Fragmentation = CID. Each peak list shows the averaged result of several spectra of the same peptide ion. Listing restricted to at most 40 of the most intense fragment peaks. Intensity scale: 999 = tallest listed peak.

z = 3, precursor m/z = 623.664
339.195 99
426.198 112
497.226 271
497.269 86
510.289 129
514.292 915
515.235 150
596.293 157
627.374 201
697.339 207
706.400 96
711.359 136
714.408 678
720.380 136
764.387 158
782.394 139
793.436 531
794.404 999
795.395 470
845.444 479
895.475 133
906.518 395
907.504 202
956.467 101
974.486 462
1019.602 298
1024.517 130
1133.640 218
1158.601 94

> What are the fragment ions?
514.29 -> y4, 627.37 -> y5, 714.41 -> y6, 845.44 -> y7, 974.49 -> y8, 1158.60 -> y10, 515.24 -> b6, 711.36 -> b8, 782.39 -> b9, 895.48 -> b10, 1024.52 -> b11, 497.27 -> y4-NH3, 956.47 -> y8-H2O, 497.23 -> b6-H2O, 764.39 -> b9-H2O, 339.20 -> int. APVA, 510.29 -> int. PVAIE

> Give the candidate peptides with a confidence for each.
GDGTLAPVAIEMSLPELR, very high, 99%

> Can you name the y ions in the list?
y4, y5, y6, y7, y8 and y10.